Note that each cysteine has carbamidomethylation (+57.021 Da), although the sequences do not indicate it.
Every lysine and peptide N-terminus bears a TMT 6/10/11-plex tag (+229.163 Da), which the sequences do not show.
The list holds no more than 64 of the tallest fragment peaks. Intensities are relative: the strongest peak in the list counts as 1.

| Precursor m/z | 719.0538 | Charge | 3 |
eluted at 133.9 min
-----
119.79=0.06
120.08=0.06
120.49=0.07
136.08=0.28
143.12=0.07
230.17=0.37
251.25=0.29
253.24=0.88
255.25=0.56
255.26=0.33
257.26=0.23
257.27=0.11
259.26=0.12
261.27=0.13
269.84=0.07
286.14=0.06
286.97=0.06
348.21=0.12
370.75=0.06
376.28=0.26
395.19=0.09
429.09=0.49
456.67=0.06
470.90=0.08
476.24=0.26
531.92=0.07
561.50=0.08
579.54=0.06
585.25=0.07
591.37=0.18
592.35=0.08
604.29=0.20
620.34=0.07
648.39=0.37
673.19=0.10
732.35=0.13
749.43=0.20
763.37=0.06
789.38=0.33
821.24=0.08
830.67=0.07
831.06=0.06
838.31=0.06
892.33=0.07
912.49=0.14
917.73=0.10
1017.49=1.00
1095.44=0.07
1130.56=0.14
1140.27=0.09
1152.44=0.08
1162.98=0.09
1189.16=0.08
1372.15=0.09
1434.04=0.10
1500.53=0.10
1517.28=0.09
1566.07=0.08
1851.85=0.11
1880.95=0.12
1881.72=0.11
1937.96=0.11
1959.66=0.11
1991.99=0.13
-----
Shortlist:
#1 MDQQGIDILYTGSQK [99%]
Molecular formula: C88[13C]8H157N21[15N]2O30S
Monoisotopic mass: 2154.1396 Da
Cleavages seen: 11 of 14
Measured neutral mass: 2154.140 Da
Termini: one end was not made by the enzyme
Order taken from the database: M1-D2, I6-D7, S13-Q14
Annotated peaks: imm Y (136.08), tag ion (230.17), internal-GID (286.14), y(1) (376.28), b(2) (476.24), y(3) (591.37), b(3) (604.29), y(4) (648.39), b(4) (732.35), y(5) (749.43), b(5) (789.38), y(6) (912.49), b(7) (1017.49), b(8) (1130.56)

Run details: Taxonomy: Cyprinodon variegatus. The enzyme used for digestion was trypsin. Instrument: LTQ Orbitrap Elite.